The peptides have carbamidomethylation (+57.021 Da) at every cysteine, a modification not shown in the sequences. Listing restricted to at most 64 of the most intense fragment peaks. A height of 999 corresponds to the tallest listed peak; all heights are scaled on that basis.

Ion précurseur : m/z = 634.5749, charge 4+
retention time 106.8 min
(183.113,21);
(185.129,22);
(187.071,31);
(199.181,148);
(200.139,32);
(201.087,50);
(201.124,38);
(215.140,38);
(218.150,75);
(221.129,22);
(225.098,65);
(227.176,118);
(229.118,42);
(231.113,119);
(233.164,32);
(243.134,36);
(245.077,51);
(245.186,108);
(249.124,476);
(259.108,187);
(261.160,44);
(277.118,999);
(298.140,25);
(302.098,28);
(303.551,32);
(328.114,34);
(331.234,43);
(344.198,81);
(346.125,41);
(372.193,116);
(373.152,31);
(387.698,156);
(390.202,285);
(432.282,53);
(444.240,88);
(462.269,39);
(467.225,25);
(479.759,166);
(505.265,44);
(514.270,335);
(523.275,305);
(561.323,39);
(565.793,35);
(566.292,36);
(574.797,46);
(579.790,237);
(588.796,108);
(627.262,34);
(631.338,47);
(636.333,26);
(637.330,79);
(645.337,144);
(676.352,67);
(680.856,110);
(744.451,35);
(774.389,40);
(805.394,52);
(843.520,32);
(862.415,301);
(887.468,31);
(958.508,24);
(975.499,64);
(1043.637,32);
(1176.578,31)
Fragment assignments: 218.150 -> y2 +AK; 331.234 -> y3 +L; 432.282 -> y4 +T; 561.323 -> y5 +E; 676.352 -> y6 +D; 805.394 -> y7 +E; 862.415 -> y8 +G; 975.499 -> y9 +L; 225.098 -> b2 +HS; 467.225 -> b4 +IE; 566.292 -> b5 +V; 637.330 -> b6 +A; 774.389 -> b7 +H; 387.698 -> b7++; 887.468 -> b8 +L; 444.240 -> b8++; 958.508 -> b9 +A; 479.759 -> b9++; 523.275 -> b10++ +S; 1176.578 -> b11 +M; 588.796 -> b11++; 645.337 -> b12++ +L; 680.856 -> b13++ +A; 200.139 -> y2-H2O; 201.124 -> y2-NH3; 514.270 -> b10-H2O++; 579.790 -> b11-H2O++; 636.333 -> b12-H2O++; 185.129 -> LA internal; 187.071 -> GE internal; 201.087 -> AE internal; 215.140 -> TL internal; 229.118 -> EV internal; 243.134 -> IE internal; 245.077 -> ED internal; 302.098 -> GED internal; 328.114 -> DET-H2O internal; 346.125 -> DET internal
Shortlist:
1. HSIEVAHLASMLAAELGEDETLAK (near certain)
Modified residues: none; Calculated mass: 2534.2687 Da; Precursor error: +0.7 ppm; Source protein: Ribonuclease Y (rny, P67277); Protein positions: 338-361; Protein's organism: Staphylococcus aureus; Precursor neutral mass: 2534.270 Da

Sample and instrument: The biological source of the sample is Staphylococcus aureus. The sample: strain: SA191REV (sequence type 239); material: cells; medium: LB. The protease here was trypsin. Instrument | Q Exactive HF.